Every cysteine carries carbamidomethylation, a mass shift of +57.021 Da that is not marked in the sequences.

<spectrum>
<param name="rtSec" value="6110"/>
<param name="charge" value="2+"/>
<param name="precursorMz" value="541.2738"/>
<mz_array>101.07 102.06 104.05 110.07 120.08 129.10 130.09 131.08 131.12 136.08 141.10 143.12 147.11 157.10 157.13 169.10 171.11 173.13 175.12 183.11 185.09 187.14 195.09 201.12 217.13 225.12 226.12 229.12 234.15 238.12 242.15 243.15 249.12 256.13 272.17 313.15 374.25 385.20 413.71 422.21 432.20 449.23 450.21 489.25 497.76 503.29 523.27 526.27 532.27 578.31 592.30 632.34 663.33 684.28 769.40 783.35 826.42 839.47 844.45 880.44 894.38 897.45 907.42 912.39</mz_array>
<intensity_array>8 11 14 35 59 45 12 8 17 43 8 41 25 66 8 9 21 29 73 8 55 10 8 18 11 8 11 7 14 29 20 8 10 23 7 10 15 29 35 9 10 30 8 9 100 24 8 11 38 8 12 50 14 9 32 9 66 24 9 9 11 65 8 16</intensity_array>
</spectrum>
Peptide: SPAGHEEAKR - 99%
Bonds covered: 8 of 9 | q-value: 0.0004 | Observed mass: 1080.533 Da | Residues the ladder does not order: A8-K9
Fragment ions: 175.12 [y1], 374.25 [y3], 503.29 [y4], 632.34 [y5], 769.40 [y6], 385.20 [y6^2+], 826.42 [y7], 413.71 [y7^2+], 897.45 [y8], 449.23 [y8^2+], 497.76 [y9^2+], 185.09 [b2], 256.13 [b3], 313.15 [b4], 450.21 [b5], 907.42 [b9], 489.25 [y9-NH3^2+], 238.12 [b3-H2O], 432.20 [b5-H2O], 157.10 [a2], 532.27 [precursor-H2O^2+], 141.10 [PA-CO internal], 169.10 [PA internal], 195.09 [GH internal], 226.12 [PAG internal], 102.06 [immonium E], 110.07 [immonium H]

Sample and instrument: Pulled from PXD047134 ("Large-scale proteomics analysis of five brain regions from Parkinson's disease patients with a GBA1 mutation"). organism=Homo sapiens. The sample: material: brain tissue; clinical group: idiopathic Parkinson's disease. The enzyme used for digestion was trypsin. MS2 spectra: HCD, acquired on Q Exactive HF.